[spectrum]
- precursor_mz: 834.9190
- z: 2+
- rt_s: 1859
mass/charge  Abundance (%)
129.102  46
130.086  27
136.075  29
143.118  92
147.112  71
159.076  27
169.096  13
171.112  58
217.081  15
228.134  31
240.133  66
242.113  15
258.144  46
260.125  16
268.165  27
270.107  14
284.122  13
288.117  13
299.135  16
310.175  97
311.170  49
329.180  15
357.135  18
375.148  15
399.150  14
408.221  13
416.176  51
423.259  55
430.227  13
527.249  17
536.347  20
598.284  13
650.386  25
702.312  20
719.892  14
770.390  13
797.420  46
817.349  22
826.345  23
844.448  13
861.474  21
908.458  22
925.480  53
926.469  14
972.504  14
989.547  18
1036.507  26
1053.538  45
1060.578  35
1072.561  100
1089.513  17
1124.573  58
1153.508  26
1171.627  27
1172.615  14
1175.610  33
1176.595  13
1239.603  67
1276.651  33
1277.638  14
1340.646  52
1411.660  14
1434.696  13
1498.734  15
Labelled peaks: y1-H2O (129.102), y1-NH3 (130.086), imm(Y) (136.075), a2 (143.118), y1 (147.112), int SA (159.076), b2 (171.112), int TD (217.081), int NL (228.134), b3-H2O (240.133), int SAT-H2O (242.113), b3 (258.144), int SAT (260.125), int ATD-H2O (270.107), int ATD (288.117), y2 (310.175), b4-H2O (311.170), b4 (329.180), int SATD (375.148), int TDAQ (416.176), y3 (423.259), b5 (430.227), b6-H2O (527.249), y4 (536.347), b7-H2O (598.284), y5 (650.386), y6 (797.420), y7-CH4SO (861.474), y7-NH3 (908.458), y7 (925.480), y8-NH3 (1036.507), y8 (1053.538), y9-CH4SO (1060.578), y9 (1124.573), y10 (1239.603), y11-CH4SO (1276.651), y11 (1340.646)
Top hit: GISATDAQQM[Oxidation]NLLYK
Estimated probability: 99%
Competing matches: none found
Monoisotopic mass: 1667.8189 Da; Error: +2.7 ppm; Intensity explained: 72%; Backbone bonds with an ion: 13 of 14; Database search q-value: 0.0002; Residues whose order the peaks leave open: G1-I2

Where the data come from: The peptides come from proteins digested with trypsin. Which fragmentation method? HCD.